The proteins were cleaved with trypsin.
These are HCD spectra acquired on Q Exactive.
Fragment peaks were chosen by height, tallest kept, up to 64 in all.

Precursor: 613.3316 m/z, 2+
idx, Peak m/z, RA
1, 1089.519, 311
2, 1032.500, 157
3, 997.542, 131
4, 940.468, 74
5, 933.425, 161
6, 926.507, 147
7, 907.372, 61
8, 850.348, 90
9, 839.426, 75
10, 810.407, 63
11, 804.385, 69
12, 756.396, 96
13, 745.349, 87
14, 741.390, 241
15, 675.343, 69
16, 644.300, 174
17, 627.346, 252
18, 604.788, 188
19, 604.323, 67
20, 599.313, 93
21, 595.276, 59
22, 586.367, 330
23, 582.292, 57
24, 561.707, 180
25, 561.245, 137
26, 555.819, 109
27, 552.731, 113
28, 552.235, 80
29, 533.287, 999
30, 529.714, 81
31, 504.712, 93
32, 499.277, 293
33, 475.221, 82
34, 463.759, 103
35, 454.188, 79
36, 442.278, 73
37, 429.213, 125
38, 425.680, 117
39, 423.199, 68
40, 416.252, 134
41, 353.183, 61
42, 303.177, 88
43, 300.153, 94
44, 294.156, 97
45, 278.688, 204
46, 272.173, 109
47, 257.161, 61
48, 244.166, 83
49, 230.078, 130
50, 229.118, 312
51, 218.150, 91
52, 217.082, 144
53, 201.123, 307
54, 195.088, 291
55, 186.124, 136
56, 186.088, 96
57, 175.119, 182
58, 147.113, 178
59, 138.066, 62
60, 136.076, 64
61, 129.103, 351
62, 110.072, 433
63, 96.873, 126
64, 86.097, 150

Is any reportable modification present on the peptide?
None to report.

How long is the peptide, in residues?
The peptide has 12 residues.

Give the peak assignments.
86.097	imm. L/I
129.103	y1-H2O
147.113	y1
201.123	a2
218.150	y2
229.118	b2
257.161	internal-AGK
300.153	b3
416.252	y4
423.199	internal-NPNP
463.759	y9++
499.277	y10++
555.819	y11++
582.292	b6-NH3
599.313	b6
604.323	precursor-H2O++
627.346	y6
741.390	y7
810.407	b8
926.507	y9
997.542	y10

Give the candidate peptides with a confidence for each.
DLAGKNPNPTAK
Probability correct: 99%

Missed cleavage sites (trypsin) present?
It contains 1, located after K5.

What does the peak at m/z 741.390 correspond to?
The peak at m/z 741.390 is y7: the last 7 residues (NPNPTAK), charge 1+.

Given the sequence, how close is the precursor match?
Calculated m/z: 613.3304; error: +2.0 ppm.